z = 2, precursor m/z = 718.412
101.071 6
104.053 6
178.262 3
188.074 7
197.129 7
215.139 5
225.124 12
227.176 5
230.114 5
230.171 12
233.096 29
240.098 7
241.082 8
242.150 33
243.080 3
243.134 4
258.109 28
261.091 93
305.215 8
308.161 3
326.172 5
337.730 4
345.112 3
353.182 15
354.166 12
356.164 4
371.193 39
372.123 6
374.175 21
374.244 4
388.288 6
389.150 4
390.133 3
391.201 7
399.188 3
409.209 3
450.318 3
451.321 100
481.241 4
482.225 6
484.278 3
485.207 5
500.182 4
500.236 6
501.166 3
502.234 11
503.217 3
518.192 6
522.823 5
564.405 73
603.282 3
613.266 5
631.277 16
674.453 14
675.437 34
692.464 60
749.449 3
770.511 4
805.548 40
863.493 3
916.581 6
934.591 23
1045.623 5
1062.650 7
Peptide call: MELQEIQLK(tmtpro) 50%; or MEIQEIQLK(tmtpro) 50%
Fragment assignments for the leading candidate: 101.071 [immonium Q] | 104.053 [immonium M] | 215.139 [internal EL-CO] | 225.124 [internal EL-H2O] | 230.114 [internal QE-CO] | 233.096 [a2] | 240.098 [internal QE-H2O] | 242.150 [internal LQ] | 243.080 [b2-H2O] | 243.134 [internal EL] | 258.109 [internal QE] | 261.091 [b2] | 305.215 [intact tag] | 353.182 [internal ELQ-H2O] | 356.164 [b3-H2O] | 371.193 [internal ELQ] | 374.175 [b3] | 451.321 [y1] | 484.278 [internal LQEI] | 485.207 [b4-NH3] | 500.236 [internal ELQE] | 502.234 [b4] | 522.823 [y6-H2O++] | 564.405 [y2] | 603.282 [a5] | 613.266 [b5-H2O] | 631.277 [b5] | 674.453 [y3-H2O] | 675.437 [y3-NH3] | 692.464 [y3] | 805.548 [y4] | 916.581 [y5-H2O] | 934.591 [y5] | 1045.623 [y6-NH3] | 1062.650 [y6]

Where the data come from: The sample originates from Mus musculus. Sample details: material: heart. Protease used: trypsin. Recorded with HCD fragmentation (instrument: Orbitrap Fusion Lumos).